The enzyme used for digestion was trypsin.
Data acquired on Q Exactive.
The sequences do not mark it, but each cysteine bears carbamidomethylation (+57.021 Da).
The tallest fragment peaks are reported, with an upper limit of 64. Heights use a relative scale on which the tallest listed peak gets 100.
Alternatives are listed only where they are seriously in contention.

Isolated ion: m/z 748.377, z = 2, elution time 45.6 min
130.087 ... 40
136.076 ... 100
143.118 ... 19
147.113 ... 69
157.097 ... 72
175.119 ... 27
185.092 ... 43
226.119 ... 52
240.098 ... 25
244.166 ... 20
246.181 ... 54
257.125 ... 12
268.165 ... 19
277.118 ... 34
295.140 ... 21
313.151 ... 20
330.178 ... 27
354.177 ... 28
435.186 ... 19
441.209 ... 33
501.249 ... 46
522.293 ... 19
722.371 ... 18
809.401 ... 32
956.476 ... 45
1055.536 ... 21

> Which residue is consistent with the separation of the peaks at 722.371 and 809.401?
The distance between the peaks is 87.030, which fits the residue mass of serine (S), 87.032.

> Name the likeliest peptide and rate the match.
SPQQVFSAEFEVK (firm)

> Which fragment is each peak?
130.087 [y1-NH3], 147.113 [y1], 157.097 [a2], 185.092 [b2], 226.119 [int. PQ], 246.181 [y2], 257.125 [int. QQ], 277.118 [int. EF], 295.140 [b3-H2O], 313.151 [b3], 354.177 [int. PQQ], 435.186 [int. FSAE], 441.209 [b4], 522.293 [y4], 722.371 [y6], 809.401 [y7], 956.476 [y8], 1055.536 [y9]

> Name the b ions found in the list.
b2, b3 and b4.